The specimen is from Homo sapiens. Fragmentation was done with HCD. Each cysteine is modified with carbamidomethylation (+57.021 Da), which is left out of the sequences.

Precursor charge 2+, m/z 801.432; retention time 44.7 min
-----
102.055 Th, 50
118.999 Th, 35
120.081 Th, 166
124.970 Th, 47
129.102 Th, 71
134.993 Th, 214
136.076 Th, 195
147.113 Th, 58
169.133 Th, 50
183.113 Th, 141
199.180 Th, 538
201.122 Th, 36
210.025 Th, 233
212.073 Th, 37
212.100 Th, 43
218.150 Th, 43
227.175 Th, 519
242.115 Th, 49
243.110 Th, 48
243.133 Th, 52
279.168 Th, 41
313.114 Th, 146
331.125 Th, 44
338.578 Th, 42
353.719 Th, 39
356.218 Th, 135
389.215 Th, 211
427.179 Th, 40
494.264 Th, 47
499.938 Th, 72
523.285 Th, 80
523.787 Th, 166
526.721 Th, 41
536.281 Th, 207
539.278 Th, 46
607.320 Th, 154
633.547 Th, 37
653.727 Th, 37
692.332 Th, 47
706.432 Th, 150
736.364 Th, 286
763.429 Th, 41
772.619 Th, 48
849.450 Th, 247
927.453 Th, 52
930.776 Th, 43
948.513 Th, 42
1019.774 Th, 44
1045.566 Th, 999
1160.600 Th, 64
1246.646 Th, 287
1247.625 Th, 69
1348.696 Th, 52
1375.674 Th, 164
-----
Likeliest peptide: LLQ(deam)SNPVLEAFGNAK (prob. 85%); else LLQSN(deam)PVLEAFGNAK (prob. 15%)
Too few site-determining ions to place the modification firmly.
Formula: C72H116N18O23 | Monoisotopic mass: 1600.8461 Da | Backbone bonds with an ion: 11 of 14
Peak labels, assuming the first:
| m/z | ion |
|---|---|
| 102.055 | imm(E) |
| 120.081 | imm(F) |
| 129.102 | y1-H2O |
| 147.113 | y1 |
| 199.180 | a2 |
| 201.122 | y2-NH3 |
| 218.150 | y2 |
| 227.175 | b2 |
| 243.110 | internal-GNA |
| 243.133 | internal-LQ(deam) |
| 313.114 | internal-Q(deam)SN-H2O |
| 331.125 | internal-Q(deam)SN |
| 356.218 | b3 |
| 389.215 | y4 |
| 523.285 | y10²⁺ |
| 536.281 | y5 |
| 539.278 | b5-H2O |
| 607.320 | y6 |
| 736.364 | y7 |
| 849.450 | y8 |
| 948.513 | y9 |
| 1045.566 | y10 |
| 1246.646 | y12 |
| 1375.674 | y13 |